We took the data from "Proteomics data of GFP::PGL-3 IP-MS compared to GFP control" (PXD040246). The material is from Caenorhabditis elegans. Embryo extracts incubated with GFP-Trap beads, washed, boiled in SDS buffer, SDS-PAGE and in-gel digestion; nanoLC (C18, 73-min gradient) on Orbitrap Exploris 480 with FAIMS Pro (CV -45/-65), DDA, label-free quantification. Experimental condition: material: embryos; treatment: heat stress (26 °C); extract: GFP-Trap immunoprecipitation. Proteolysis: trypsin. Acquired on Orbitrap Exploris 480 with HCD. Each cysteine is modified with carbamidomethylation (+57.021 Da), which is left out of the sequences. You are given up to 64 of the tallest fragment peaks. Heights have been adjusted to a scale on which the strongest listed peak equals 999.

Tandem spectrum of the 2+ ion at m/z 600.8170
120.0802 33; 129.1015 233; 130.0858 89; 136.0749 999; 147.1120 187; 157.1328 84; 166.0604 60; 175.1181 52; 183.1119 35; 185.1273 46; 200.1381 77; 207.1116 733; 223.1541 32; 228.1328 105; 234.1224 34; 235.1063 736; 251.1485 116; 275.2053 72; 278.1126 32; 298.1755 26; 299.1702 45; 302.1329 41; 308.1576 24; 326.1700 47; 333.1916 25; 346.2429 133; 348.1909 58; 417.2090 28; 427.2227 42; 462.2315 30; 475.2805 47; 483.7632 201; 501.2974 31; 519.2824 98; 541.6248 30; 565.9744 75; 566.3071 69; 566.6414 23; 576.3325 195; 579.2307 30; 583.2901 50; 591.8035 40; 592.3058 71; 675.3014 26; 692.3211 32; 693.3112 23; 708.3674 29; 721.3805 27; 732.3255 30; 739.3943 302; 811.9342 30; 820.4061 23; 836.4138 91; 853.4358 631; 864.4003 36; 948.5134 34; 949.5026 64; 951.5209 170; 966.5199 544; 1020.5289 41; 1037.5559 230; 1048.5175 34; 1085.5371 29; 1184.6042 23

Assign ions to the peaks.
129.1015 = y1-H2O | 130.0858 = y1-NH3 | 136.0749 = Imm-Y | 147.1120 = y1 | 157.1328 = int. AL-CO | 185.1273 = int. AL | 200.1381 = int. AK | 207.1116 = a2 | 228.1328 = int. LN | 235.1063 = b2 | 275.2053 = y2 | 278.1126 = int. NY | 299.1702 = int. ALN | 302.1329 = int. TEA | 346.2429 = y3 | 348.1909 = b3 | 427.2227 = y7(2+) | 462.2315 = b4 | 475.2805 = y4 | 483.7632 = y8(2+) | 519.2824 = y9(2+) | 576.3325 = y5 | 591.8035 = parent-H2O(2+) | 592.3058 = parent-NH3(2+) | 721.3805 = y6-H2O | 739.3943 = y6 | 836.4138 = y7-NH3 | 853.4358 = y7 | 948.5134 = y8-H2O | 966.5199 = y8 | 1020.5289 = y9-NH3 | 1037.5559 = y9

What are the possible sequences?
YALNYTEAKK 99%

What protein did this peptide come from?
Small ribosomal subunit protein eS4 (rps-4, Q9N3X2), residues 53 to 62.

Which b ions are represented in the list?
b2, b3 and b4.

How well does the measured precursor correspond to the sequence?
We calculate m/z 600.8166, so the error is +0.7 ppm.